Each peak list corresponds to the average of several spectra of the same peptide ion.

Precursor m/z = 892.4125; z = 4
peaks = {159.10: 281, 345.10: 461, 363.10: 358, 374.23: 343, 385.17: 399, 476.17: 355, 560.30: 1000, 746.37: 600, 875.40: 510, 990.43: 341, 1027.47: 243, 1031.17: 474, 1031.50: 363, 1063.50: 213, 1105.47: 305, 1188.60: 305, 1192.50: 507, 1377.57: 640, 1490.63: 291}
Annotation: 560.30: y4; 1377.57: y11; 746.37: y5; 875.40: y6; 1192.50: y9 or b11; 1031.17: y27+++; 345.10: b3-H2O; 363.10: b3; 476.17: b4; 374.23: y3; 990.43: y7; 1105.47: y8; 1490.63: y12; 159.10: W immonium; 1027.47: b10-H2O; 1063.50: y18++
Proposed peptide: DSC[Carbamidomethyl]LPSQGLSFSYGDILHVINASDDEWWQAR
Reliability: 0.90
Modifications: carbamidomethylation on C3
Theoretical neutral mass: 3565.6208 Da
Matched intensity: 87%
Protein match: Disks large homolog 3 (Dlg3, Q62936)
Position in protein: 535-565
Organism: Rattus norvegicus

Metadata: The sample was prepared from Rattus norvegicus. Fragmentation | CID. Low-resolution MS/MS; allow 0.5 m/z on fragment masses.